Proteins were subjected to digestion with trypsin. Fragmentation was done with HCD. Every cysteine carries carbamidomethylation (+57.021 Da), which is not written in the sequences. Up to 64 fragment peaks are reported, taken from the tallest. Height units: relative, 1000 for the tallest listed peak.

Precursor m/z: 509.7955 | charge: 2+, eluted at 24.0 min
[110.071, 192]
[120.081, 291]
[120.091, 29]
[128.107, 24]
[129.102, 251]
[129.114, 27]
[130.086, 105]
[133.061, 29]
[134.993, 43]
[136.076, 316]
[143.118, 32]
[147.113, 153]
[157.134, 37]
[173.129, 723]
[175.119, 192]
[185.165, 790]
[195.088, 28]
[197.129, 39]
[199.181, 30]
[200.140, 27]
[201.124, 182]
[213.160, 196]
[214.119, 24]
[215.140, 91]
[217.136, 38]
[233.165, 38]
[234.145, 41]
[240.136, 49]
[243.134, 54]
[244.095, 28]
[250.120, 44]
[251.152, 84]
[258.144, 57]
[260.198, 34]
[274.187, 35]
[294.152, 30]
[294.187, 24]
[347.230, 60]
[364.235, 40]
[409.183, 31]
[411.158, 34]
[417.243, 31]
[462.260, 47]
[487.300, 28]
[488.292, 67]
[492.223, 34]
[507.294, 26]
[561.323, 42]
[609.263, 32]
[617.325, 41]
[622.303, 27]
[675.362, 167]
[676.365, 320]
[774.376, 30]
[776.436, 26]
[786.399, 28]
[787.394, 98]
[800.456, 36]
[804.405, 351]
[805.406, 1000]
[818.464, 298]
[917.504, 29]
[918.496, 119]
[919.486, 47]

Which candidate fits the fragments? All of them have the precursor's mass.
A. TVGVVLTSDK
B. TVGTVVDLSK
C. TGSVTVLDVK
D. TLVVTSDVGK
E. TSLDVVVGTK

Best fit: B
How many b and y ions does each candidate match? 4 for A, 8 for B, 1 for C, 2 for D and 1 for E.

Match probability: 0.99
Fragment matches: 147.113 [y1+], 234.145 [y2+], 347.230 [y3+], 462.260 [y4+], 561.323 [y5+], 818.464 [y8+], 201.124 [b2+], 258.144 [b3+], 129.102 [y1-H2O+], 130.086 [y1-NH3+], 800.456 [y8-H2O+], 240.136 [b3-H2O+], 173.129 [a2+]